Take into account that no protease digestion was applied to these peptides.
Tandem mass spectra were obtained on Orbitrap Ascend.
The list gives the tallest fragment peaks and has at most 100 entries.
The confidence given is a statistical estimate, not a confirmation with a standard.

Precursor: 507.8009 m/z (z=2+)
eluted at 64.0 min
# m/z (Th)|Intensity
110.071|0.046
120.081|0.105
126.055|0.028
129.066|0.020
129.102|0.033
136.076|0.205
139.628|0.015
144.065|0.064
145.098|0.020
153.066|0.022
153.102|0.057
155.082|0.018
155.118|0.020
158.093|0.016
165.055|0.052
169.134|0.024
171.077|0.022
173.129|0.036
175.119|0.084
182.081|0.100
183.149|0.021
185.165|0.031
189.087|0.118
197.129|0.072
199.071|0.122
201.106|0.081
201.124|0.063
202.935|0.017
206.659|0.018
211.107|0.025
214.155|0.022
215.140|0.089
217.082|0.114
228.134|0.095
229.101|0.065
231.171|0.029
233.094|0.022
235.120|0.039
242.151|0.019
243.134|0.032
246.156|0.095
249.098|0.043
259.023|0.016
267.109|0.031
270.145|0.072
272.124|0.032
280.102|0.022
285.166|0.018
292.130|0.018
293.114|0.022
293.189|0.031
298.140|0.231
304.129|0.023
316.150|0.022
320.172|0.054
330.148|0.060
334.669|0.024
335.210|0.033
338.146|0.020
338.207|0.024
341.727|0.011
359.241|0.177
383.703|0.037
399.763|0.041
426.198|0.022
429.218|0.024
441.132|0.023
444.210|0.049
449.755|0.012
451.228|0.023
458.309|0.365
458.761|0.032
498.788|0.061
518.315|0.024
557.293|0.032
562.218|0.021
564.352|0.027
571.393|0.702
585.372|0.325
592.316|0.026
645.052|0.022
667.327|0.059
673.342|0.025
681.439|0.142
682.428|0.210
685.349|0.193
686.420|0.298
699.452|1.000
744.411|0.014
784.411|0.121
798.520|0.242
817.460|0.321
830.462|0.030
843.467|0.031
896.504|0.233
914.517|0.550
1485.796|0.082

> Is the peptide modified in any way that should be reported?
Modifications to report: none.

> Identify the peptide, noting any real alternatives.
1. DTVQLVIAR | 99%

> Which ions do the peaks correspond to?
y1: 175.119
y2: 246.156
y3: 359.241
y4: 458.309
y5: 571.393
y6: 699.452
y7: 798.520
y7^2: 399.763
b2: 217.082
b3: 316.150
b4: 444.210
b5: 557.293
y1-NH3: 158.093
y6-NH3: 682.428
b2-H2O: 199.071
b3-H2O: 298.140
b4-H2O: 426.198
a2: 189.087
int. TV-CO: 173.129
int. TV: 201.124
int. QL-CO: 214.155
int. VQ: 228.134
int. QL: 242.151
Likely also present: VPMTPLRTV/2 at m/z 507.29, with b2 197.129, b4 429.218, y5 585.372, y6 686.420, y7 817.460, b8 896.504, y8 914.517